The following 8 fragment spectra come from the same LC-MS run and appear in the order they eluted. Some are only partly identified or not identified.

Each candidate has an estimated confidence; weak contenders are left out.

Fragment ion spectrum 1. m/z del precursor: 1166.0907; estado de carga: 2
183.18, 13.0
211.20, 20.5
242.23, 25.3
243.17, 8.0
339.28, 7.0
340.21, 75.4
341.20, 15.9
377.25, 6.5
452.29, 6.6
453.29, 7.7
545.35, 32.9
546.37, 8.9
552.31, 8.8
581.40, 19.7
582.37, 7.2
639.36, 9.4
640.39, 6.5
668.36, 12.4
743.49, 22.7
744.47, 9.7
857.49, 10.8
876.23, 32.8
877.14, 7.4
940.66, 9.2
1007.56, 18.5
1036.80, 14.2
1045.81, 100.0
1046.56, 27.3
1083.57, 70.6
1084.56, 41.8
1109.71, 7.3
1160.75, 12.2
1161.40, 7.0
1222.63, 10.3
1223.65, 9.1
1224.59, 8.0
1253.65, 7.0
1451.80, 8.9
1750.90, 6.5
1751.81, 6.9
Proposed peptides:
1. IQPLEPDSPTGLPENPTPATEK	99%
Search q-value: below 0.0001
Neutral mass: 2330.167 Da
Matched peaks:
183.18, 13.0 = none
211.20, 20.5 = none
242.23, 25.3 = b2
243.17, 8.0 = none
339.28, 7.0 = b3
340.21, 75.4 = none
341.20, 15.9 = none
377.25, 6.5 = y3
452.29, 6.6 = b4
453.29, 7.7 = none
545.35, 32.9 = y5
546.37, 8.9 = y5 isotope
552.31, 8.8 = none
581.40, 19.7 = b5
582.37, 7.2 = b5 isotope
639.36, 9.4 = none
640.39, 6.5 = none
668.36, 12.4 = none
743.49, 22.7 = y7
744.47, 9.7 = y7 isotope
857.49, 10.8 = y8
876.23, 32.8 = y17++
877.14, 7.4 = none
940.66, 9.2 = y18++
1007.56, 18.5 = none
1036.80, 14.2 = y20-H2O++
1045.81, 100.0 = y20++
1046.56, 27.3 = none
1083.57, 70.6 = y10
1084.56, 41.8 = y10 isotope
1109.71, 7.3 = y21++
1160.75, 12.2 = none
1161.40, 7.0 = none
1222.63, 10.3 = none
1223.65, 9.1 = none
1224.59, 8.0 = none
1253.65, 7.0 = y12
1451.80, 8.9 = y14
1750.90, 6.5 = y17
1751.81, 6.9 = y17 isotope

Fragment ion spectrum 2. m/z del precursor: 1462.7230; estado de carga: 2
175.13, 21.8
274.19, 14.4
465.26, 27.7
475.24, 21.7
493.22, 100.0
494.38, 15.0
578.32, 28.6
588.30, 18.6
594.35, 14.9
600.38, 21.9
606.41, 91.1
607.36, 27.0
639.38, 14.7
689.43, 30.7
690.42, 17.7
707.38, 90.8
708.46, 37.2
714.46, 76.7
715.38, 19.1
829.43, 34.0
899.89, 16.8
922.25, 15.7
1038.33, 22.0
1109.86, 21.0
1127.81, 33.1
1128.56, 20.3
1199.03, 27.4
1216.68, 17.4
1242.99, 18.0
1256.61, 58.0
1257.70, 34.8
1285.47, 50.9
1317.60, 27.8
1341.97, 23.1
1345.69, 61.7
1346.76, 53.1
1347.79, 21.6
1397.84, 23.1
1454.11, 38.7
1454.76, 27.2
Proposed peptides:
1. ELLHITPGGGLQEPPEPSQDDNPTQVR	99%
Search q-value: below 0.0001
Neutral mass: 2923.431 Da
Matched peaks:
175.13, 21.8 = y1
274.19, 14.4 = y2
465.26, 27.7 = a4
475.24, 21.7 = b4-H2O
493.22, 100.0 = b4
494.38, 15.0 = b4 isotope
578.32, 28.6 = a5
588.30, 18.6 = b5-H2O
594.35, 14.9 = none
600.38, 21.9 = y5
606.41, 91.1 = b5
607.36, 27.0 = b5 isotope
639.38, 14.7 = none
689.43, 30.7 = b6-H2O
690.42, 17.7 = b6-H2O isotope
707.38, 90.8 = b6
708.46, 37.2 = b6 isotope
714.46, 76.7 = y6
715.38, 19.1 = y6 isotope
829.43, 34.0 = y7
899.89, 16.8 = none
922.25, 15.7 = none
1038.33, 22.0 = none
1109.86, 21.0 = y21++
1127.81, 33.1 = none
1128.56, 20.3 = none
1199.03, 27.4 = none
1216.68, 17.4 = b12
1242.99, 18.0 = none
1256.61, 58.0 = y11
1257.70, 34.8 = y11 isotope
1285.47, 50.9 = y24++
1317.60, 27.8 = none
1341.97, 23.1 = y25++
1345.69, 61.7 = b13
1346.76, 53.1 = b13 isotope
1347.79, 21.6 = none
1397.84, 23.1 = none
1454.11, 38.7 = prec-H2O++
1454.76, 27.2 = none

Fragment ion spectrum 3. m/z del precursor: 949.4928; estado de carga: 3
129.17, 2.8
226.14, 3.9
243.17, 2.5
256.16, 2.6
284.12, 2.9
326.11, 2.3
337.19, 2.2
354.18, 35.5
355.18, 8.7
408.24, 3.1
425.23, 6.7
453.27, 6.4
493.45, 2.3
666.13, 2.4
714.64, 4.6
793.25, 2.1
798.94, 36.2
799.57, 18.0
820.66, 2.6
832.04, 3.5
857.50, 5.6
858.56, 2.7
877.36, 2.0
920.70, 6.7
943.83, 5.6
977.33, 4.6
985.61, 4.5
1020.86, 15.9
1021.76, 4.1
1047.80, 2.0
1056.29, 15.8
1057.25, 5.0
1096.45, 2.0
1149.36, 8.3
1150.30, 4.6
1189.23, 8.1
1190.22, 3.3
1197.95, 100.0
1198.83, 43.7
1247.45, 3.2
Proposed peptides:
1. (-17.03)-QNQVPWASISLRPTQGDKPQTSAPTR	90%
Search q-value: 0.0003
Neutral mass: 2845.457 Da
Matched peaks:
129.17, 2.8 = none
226.14, 3.9 = b2
243.17, 2.5 = none
256.16, 2.6 = none
284.12, 2.9 = none
326.11, 2.3 = a3
337.19, 2.2 = b3-NH3
354.18, 35.5 = b3
355.18, 8.7 = b3 isotope
408.24, 3.1 = none
425.23, 6.7 = a4
453.27, 6.4 = b4
493.45, 2.3 = y9++
666.13, 2.4 = none
714.64, 4.6 = none
793.25, 2.1 = none
798.94, 36.2 = y22+++
799.57, 18.0 = none
820.66, 2.6 = y15++
832.04, 3.5 = none
857.50, 5.6 = y8
858.56, 2.7 = y8 isotope
877.36, 2.0 = none
920.70, 6.7 = y17++
943.83, 5.6 = none
977.33, 4.6 = y18++
985.61, 4.5 = y9
1020.86, 15.9 = y19++
1021.76, 4.1 = none
1047.80, 2.0 = none
1056.29, 15.8 = y20++
1057.25, 5.0 = none
1096.45, 2.0 = none
1149.36, 8.3 = y21++
1150.30, 4.6 = none
1189.23, 8.1 = none
1190.22, 3.3 = none
1197.95, 100.0 = y22++
1198.83, 43.7 = none
1247.45, 3.2 = y23++

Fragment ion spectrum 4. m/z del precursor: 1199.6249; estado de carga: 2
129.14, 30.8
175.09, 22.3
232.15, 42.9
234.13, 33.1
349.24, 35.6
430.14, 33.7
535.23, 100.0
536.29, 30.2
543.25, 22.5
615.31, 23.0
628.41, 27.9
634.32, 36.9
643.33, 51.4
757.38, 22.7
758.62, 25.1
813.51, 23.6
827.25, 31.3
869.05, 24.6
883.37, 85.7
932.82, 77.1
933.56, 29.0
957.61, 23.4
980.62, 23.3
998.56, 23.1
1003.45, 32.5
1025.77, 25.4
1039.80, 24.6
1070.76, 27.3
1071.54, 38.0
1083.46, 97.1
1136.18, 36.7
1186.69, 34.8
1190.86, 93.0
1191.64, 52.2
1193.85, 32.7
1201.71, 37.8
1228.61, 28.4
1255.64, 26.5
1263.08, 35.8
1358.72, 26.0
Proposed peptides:
1. KETFHGLKELAFSYLVWDSK	90%
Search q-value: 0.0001
Neutral mass: 2397.235 Da
Matched peaks:
129.14, 30.8 = y1-H2O
175.09, 22.3 = none
232.15, 42.9 = none
234.13, 33.1 = y2
349.24, 35.6 = y3
430.14, 33.7 = none
535.23, 100.0 = y4
536.29, 30.2 = y4 isotope
543.25, 22.5 = none
615.31, 23.0 = a5
628.41, 27.9 = none
634.32, 36.9 = y5
643.33, 51.4 = b5
757.38, 22.7 = none
758.62, 25.1 = none
813.51, 23.6 = b7
827.25, 31.3 = none
869.05, 24.6 = none
883.37, 85.7 = none
932.82, 77.1 = none
933.56, 29.0 = none
957.61, 23.4 = none
980.62, 23.3 = none
998.56, 23.1 = none
1003.45, 32.5 = none
1025.77, 25.4 = b17++
1039.80, 24.6 = none
1070.76, 27.3 = none
1071.54, 38.0 = y18++
1083.46, 97.1 = none
1136.18, 36.7 = none
1186.69, 34.8 = none
1190.86, 93.0 = prec-H2O++
1191.64, 52.2 = none
1193.85, 32.7 = none
1201.71, 37.8 = none
1228.61, 28.4 = none
1255.64, 26.5 = none
1263.08, 35.8 = none
1358.72, 26.0 = none

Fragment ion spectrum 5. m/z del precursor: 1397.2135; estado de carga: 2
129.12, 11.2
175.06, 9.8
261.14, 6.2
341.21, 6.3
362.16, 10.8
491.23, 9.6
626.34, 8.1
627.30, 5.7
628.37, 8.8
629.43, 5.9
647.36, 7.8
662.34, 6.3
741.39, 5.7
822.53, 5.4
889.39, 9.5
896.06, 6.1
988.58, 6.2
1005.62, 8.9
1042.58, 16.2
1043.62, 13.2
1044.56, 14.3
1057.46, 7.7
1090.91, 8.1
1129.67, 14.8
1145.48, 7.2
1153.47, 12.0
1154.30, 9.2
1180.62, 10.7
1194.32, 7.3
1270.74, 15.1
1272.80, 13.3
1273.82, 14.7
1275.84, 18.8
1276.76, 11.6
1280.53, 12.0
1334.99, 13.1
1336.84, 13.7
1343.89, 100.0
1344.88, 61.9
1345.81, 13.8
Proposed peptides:
1. VEQDTETKITISSLQDLTLYNPER	60%
Neutral mass: 2792.412 Da
Matched peaks:
129.12, 11.2 = none
175.06, 9.8 = y1
261.14, 6.2 = none
341.21, 6.3 = none
362.16, 10.8 = none
491.23, 9.6 = none
626.34, 8.1 = none
627.30, 5.7 = none
628.37, 8.8 = none
629.43, 5.9 = none
647.36, 7.8 = none
662.34, 6.3 = none
741.39, 5.7 = none
822.53, 5.4 = none
889.39, 9.5 = none
896.06, 6.1 = none
988.58, 6.2 = y8-NH3
1005.62, 8.9 = y8
1042.58, 16.2 = none
1043.62, 13.2 = none
1044.56, 14.3 = b9
1057.46, 7.7 = none
1090.91, 8.1 = none
1129.67, 14.8 = none
1145.48, 7.2 = b10
1153.47, 12.0 = none
1154.30, 9.2 = none
1180.62, 10.7 = none
1194.32, 7.3 = none
1270.74, 15.1 = none
1272.80, 13.3 = none
1273.82, 14.7 = none
1275.84, 18.8 = none
1276.76, 11.6 = none
1280.53, 12.0 = none
1334.99, 13.1 = none
1336.84, 13.7 = none
1343.89, 100.0 = y11-H2O
1344.88, 61.9 = y11-H2O isotope
1345.81, 13.8 = none

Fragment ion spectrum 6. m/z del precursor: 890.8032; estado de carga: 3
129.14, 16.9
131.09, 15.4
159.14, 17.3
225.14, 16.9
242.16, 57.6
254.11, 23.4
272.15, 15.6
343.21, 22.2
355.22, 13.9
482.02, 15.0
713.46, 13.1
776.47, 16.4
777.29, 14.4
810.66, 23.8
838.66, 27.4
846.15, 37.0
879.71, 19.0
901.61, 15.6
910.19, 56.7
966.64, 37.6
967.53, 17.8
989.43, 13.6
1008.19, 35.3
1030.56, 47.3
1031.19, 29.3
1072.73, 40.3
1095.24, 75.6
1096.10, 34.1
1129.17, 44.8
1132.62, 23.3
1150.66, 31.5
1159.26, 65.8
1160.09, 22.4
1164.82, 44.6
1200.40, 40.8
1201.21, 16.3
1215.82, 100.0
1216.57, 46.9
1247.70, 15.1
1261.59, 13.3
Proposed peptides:
1. ASIAALEAKIAQLEEQLDNETKER	90%
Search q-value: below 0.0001
Neutral mass: 2669.388 Da
Matched peaks:
129.14, 16.9 = none
131.09, 15.4 = a2
159.14, 17.3 = b2
225.14, 16.9 = none
242.16, 57.6 = none
254.11, 23.4 = b3-H2O
272.15, 15.6 = b3
343.21, 22.2 = b4
355.22, 13.9 = none
482.02, 15.0 = none
713.46, 13.1 = none
776.47, 16.4 = y6
777.29, 14.4 = none
810.66, 23.8 = none
838.66, 27.4 = none
846.15, 37.0 = none
879.71, 19.0 = none
901.61, 15.6 = none
910.19, 56.7 = none
966.64, 37.6 = none
967.53, 17.8 = none
989.43, 13.6 = none
1008.19, 35.3 = y17++
1030.56, 47.3 = none
1031.19, 29.3 = none
1072.73, 40.3 = y18++
1095.24, 75.6 = none
1096.10, 34.1 = none
1129.17, 44.8 = y19++
1132.62, 23.3 = y9
1150.66, 31.5 = none
1159.26, 65.8 = none
1160.09, 22.4 = none
1164.82, 44.6 = y20++
1200.40, 40.8 = y21++
1201.21, 16.3 = none
1215.82, 100.0 = none
1216.57, 46.9 = none
1247.70, 15.1 = y22-H2O++
1261.59, 13.3 = y10

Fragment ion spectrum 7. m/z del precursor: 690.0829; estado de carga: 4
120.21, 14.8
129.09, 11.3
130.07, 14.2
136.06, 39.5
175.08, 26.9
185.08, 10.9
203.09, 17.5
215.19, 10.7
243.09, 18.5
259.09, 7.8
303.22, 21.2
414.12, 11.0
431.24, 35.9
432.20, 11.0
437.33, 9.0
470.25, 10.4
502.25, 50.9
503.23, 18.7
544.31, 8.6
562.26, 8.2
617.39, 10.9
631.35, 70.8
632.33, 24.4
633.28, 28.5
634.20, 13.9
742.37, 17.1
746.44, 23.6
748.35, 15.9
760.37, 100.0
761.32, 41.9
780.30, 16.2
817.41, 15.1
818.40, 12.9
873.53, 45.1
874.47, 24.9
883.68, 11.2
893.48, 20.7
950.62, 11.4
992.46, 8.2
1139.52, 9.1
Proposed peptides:
1. TTMDLMEGIFPKDEYLLEEAQQR	99%
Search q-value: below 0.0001
Neutral mass: 2756.302 Da
Matched peaks:
120.21, 14.8 = F immonium
129.09, 11.3 = none
130.07, 14.2 = none
136.06, 39.5 = Y immonium
175.08, 26.9 = y1
185.08, 10.9 = b2-H2O
203.09, 17.5 = b2
215.19, 10.7 = none
243.09, 18.5 = none
259.09, 7.8 = none
303.22, 21.2 = y2
414.12, 11.0 = y3-NH3
431.24, 35.9 = y3
432.20, 11.0 = y3 isotope
437.33, 9.0 = y7++
470.25, 10.4 = none
502.25, 50.9 = y4
503.23, 18.7 = y4 isotope
544.31, 8.6 = b5-H2O
562.26, 8.2 = b5
617.39, 10.9 = none
631.35, 70.8 = y5
632.33, 24.4 = y5 isotope
633.28, 28.5 = none
634.20, 13.9 = none
742.37, 17.1 = y6-H2O
746.44, 23.6 = none
748.35, 15.9 = none
760.37, 100.0 = y6
761.32, 41.9 = y6 isotope
780.30, 16.2 = none
817.41, 15.1 = none
818.40, 12.9 = none
873.53, 45.1 = y7
874.47, 24.9 = y7 isotope
883.68, 11.2 = y14++
893.48, 20.7 = none
950.62, 11.4 = none
992.46, 8.2 = b9
1139.52, 9.1 = b10

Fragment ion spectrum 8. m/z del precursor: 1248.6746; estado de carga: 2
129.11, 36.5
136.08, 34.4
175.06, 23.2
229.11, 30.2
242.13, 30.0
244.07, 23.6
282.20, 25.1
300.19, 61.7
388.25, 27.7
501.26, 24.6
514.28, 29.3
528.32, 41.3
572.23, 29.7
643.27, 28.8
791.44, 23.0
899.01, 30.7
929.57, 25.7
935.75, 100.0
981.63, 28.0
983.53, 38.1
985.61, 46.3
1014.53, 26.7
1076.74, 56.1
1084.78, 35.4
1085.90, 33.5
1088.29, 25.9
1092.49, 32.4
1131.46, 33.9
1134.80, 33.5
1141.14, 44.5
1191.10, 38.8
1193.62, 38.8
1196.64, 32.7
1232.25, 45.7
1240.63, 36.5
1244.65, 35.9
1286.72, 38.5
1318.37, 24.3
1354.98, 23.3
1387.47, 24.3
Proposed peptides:
1. EVAIDVPNVSWSDIGGLENIKLK	90%
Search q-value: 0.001
Neutral mass: 2495.335 Da
Matched peaks:
129.11, 36.5 = y1-H2O
136.08, 34.4 = none
175.06, 23.2 = none
229.11, 30.2 = b2
242.13, 30.0 = y2-H2O
244.07, 23.6 = none
282.20, 25.1 = b3-H2O
300.19, 61.7 = b3
388.25, 27.7 = y3
501.26, 24.6 = y4
514.28, 29.3 = none
528.32, 41.3 = b5
572.23, 29.7 = none
643.27, 28.8 = none
791.44, 23.0 = none
899.01, 30.7 = none
929.57, 25.7 = none
935.75, 100.0 = y17++
981.63, 28.0 = none
983.53, 38.1 = none
985.61, 46.3 = none
1014.53, 26.7 = none
1076.74, 56.1 = none
1084.78, 35.4 = y10
1085.90, 33.5 = none
1088.29, 25.9 = none
1092.49, 32.4 = none
1131.46, 33.9 = none
1134.80, 33.5 = y21++
1141.14, 44.5 = none
1191.10, 38.8 = none
1193.62, 38.8 = b11-NH3
1196.64, 32.7 = none
1232.25, 45.7 = none
1240.63, 36.5 = none
1244.65, 35.9 = none
1286.72, 38.5 = y12
1318.37, 24.3 = none
1354.98, 23.3 = none
1387.47, 24.3 = none

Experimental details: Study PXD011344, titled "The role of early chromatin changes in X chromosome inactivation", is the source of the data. Sample origin: Mus musculus. Enzymatic digestion was performed using trypsin. Data were collected with HCD fragmentation on Orbitrap Fusion. Low-resolution MS/MS; allow 0.5 m/z on fragment masses.